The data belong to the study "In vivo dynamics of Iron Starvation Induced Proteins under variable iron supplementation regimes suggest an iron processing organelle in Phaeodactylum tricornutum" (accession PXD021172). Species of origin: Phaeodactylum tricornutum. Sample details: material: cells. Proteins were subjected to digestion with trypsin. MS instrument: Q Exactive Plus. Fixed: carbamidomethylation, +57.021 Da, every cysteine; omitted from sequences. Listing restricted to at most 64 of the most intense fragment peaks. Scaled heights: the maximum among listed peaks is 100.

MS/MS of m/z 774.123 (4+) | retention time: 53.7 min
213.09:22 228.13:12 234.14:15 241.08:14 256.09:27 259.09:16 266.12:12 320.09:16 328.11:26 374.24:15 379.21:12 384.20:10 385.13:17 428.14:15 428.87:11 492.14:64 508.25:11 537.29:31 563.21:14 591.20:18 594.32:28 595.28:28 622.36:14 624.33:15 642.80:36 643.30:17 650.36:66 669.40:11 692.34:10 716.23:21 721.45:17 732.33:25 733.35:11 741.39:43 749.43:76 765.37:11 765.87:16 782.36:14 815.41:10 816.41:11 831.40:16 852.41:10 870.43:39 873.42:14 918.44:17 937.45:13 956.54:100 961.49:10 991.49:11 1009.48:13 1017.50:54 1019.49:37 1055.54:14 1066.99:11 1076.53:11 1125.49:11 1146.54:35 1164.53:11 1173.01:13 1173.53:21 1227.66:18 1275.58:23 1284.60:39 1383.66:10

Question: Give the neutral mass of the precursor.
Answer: Neutral mass = 4 × (m/z − 1.00728) = 3092.463 Da.

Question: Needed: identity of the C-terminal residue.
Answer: Arginine, R.

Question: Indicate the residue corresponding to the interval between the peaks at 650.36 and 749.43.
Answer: The step is 99.07; valine (V) has residue mass 99.07 and matches it.

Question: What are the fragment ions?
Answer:
m/z 328.11: int PDD
m/z 379.21: y3+
m/z 384.20: int FVH
m/z 385.13: int PDDG
m/z 428.87: y11+++
m/z 508.25: y4+
m/z 537.29: b5+
m/z 595.28: y5+
m/z 642.80: y11++
m/z 650.36: b6+
m/z 692.34: y12++
m/z 732.33: y6+
m/z 749.43: b7+
m/z 765.87: y13++
m/z 782.36: b15++
m/z 815.41: y14++
m/z 831.40: y7+
m/z 918.44: y8+
m/z 937.45: y16++
m/z 961.49: b9+
m/z 1009.48: y18++
m/z 1019.49: y9+
m/z 1066.99: y19++
m/z 1076.53: b10+
m/z 1164.53: y21-NH3++
m/z 1173.01: y21++
m/z 1284.60: y11+
m/z 1383.66: y12+

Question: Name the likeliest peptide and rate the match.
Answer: KGFGFIVPDDGSEDVFVHQTSVHSEGFR
Assignment confidence: 99%

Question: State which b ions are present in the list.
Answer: b5, b6, b7, b9, b10 and b15.